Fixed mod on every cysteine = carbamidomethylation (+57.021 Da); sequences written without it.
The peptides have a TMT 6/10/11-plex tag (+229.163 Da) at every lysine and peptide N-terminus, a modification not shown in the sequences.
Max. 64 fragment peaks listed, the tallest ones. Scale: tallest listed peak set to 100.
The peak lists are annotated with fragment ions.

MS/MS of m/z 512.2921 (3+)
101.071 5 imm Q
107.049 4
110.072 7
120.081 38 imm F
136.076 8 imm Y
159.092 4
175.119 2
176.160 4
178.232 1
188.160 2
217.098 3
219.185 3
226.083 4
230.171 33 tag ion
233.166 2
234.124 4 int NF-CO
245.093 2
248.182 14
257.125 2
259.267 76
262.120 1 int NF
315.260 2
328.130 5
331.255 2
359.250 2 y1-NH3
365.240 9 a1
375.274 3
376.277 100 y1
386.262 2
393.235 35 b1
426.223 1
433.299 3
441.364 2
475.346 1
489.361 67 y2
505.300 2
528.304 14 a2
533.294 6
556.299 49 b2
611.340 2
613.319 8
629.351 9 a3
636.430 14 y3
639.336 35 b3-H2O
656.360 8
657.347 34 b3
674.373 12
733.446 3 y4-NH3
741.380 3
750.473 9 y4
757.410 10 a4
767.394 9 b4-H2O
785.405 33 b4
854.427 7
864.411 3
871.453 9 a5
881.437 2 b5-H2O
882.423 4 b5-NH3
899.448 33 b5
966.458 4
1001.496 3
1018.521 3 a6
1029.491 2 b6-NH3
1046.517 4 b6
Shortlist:
- YYTQNFIK, near certain, 99%
Chemical formula: C68[13C]8H113N13[15N]2O18
Precursor mass error: -3.4 ppm
Explained intensity: 73%
Order taken from the database: none

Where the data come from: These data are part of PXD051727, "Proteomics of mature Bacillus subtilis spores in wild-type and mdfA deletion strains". In terms of species, the sample is from Bacillus subtilis PY79. Conditions of this sample: strain: PY79; material: mature spores; extract: high pH reversed-phase peptide fraction; fraction: 6. The peptides result from digestion with trypsin. Spectra from Orbitrap Fusion.